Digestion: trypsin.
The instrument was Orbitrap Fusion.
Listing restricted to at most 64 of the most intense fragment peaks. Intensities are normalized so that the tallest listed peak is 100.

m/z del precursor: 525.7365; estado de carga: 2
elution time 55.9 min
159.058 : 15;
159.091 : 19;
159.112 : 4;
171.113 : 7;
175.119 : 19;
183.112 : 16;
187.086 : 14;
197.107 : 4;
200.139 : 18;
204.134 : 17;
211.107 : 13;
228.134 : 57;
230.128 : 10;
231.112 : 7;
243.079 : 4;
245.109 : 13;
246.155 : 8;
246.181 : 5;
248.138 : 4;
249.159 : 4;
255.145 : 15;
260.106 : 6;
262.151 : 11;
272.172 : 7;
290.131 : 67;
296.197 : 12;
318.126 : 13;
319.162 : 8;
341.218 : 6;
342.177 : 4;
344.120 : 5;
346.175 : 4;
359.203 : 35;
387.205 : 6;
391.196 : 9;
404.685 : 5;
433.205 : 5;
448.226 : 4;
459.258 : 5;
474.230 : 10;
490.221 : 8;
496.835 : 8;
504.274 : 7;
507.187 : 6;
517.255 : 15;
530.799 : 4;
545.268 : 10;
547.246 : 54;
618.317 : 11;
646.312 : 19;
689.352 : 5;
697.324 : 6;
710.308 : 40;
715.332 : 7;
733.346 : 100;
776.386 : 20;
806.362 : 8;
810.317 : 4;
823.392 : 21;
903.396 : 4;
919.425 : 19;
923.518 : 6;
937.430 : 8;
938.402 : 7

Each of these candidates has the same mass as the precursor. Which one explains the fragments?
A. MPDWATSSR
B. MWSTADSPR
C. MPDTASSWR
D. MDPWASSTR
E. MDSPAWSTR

MWSTADSPR, listed as B. Looking at matched b and y ions, we get 3 for A, 9 for B, 3 for C, 2 for D and 2 for E.

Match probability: 0.99
Matched peaks: 159.091 = immonium W; 175.119 = y1; 255.145 = y2-NH3; 272.172 = y2; 290.131 = a2; 318.126 = b2; 342.177 = y3-NH3; 359.203 = y3; 474.230 = y4; 545.268 = y5; 646.312 = y6; 715.332 = y7-H2O; 733.346 = y7; 919.425 = y8
Further peaks fit a co-eluting peptide: INLYGGNDGK, 2+, precursor 525.76. Ions: 204.134 = y2; 228.134 = b2; 319.162 = y3; 341.218 = b3; 433.205 = y4; 490.221 = y5; 547.246 = y6; 710.308 = y7; 823.392 = y8; 937.430 = y9